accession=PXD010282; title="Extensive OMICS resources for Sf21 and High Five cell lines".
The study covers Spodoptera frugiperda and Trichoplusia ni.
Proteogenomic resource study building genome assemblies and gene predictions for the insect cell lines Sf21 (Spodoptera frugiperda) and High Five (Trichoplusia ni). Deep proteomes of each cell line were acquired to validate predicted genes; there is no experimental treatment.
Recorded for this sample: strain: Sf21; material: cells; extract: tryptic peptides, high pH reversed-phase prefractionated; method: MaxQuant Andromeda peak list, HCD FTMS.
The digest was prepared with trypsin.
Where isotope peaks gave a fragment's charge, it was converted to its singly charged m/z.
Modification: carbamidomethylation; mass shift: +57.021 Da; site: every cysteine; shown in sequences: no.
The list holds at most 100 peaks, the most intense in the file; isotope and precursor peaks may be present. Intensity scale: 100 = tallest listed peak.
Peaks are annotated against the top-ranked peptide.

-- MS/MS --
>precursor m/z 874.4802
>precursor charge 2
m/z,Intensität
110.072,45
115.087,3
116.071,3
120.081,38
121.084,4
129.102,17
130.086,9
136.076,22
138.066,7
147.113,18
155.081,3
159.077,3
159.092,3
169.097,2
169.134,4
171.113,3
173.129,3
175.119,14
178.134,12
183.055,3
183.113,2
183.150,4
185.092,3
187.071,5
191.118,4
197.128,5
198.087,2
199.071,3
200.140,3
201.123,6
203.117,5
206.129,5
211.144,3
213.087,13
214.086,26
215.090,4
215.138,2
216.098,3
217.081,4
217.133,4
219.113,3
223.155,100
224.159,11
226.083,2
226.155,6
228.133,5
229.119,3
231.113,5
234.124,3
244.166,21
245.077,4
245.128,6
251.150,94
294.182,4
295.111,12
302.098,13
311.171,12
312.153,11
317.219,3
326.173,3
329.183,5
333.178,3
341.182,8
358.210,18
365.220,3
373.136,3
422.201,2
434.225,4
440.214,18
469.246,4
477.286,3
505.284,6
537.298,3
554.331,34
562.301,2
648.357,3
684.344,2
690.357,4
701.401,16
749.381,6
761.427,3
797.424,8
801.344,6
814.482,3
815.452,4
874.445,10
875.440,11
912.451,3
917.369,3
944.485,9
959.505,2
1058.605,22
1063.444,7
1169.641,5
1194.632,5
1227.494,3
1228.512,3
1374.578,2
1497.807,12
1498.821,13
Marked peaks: y1 at 147.113; y2 at 244.166; y3 at 358.210; y5 at 554.331; y6 at 701.401; y7 at 814.482; y9 at 1058.605; y13 at 1497.807; b2 at 251.150; b5 at 562.301; b6 at 690.357; b10 at 1194.632; y1-H2O at 129.102; y1-NH3 at 130.086; y2-H2O at 226.155; y3-NH3 at 341.182; y5-NH3 at 537.298; y10-NH3 at 1169.641; a2 at 223.155; int. PV-CO at 169.134; int. LP-CO at 183.150; int. PD-CO at 185.092; int. PV at 197.128; int. VQ-CO at 200.140; int. LP at 211.144; int. PD at 213.087; int. PF-CO at 217.133; int. VQ at 228.133; int. PF at 245.128; int. PVN at 311.171; int. LPD at 326.173; int. PDVQ at 440.214; int. PFLF at 505.284; imm. H at 110.072; imm. F at 120.081; imm. F isotope at 121.084; a2 isotope at 224.159; y13 isotope at 1498.821
Ranking:
#1 HLPDVQPFLFPVNPK - 99%
Molecular formula: C85H126N20O20; Mass error: +0.1 ppm; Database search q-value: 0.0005; Order not shown by the fragments: H1-L2, P3-V5, P7-F8, P11-V12